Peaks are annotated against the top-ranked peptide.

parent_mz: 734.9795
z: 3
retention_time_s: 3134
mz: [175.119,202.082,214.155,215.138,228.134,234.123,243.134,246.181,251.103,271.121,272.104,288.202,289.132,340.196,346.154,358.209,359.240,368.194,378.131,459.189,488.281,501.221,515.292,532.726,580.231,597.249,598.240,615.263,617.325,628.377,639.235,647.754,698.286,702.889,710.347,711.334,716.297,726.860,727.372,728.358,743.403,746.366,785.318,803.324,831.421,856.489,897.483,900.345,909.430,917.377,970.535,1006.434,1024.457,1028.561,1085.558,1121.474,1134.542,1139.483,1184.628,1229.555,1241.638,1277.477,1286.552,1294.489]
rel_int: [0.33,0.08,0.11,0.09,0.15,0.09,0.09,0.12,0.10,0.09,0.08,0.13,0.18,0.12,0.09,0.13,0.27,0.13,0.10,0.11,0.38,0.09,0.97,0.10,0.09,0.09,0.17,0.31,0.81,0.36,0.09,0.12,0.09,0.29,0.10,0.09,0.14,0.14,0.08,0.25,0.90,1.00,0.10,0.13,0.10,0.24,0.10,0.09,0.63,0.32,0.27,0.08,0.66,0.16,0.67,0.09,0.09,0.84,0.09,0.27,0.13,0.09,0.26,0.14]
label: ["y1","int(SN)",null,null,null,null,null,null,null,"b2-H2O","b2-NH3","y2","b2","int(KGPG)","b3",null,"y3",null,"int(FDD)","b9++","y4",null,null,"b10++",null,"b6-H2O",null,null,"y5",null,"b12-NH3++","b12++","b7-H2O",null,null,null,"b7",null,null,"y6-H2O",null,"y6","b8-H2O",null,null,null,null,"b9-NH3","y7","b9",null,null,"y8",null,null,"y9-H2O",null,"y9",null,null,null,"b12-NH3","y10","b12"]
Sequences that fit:
1) C(cam)KGPGDTSNFDDYEEEALR, 99%
Modified residues: carbamidomethylation on C1; Molecular formula: C91H135N25O37S; Monoisotopic mass: 2201.9171 Da; Precursor mass error: -0.2 ppm; Intensity explained: 53%; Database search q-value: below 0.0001; Precursor neutral mass: 2201.917 Da

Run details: Material from Nasonia vitripennis was analysed. The protease here was trypsin. The data come from Q Exactive HF.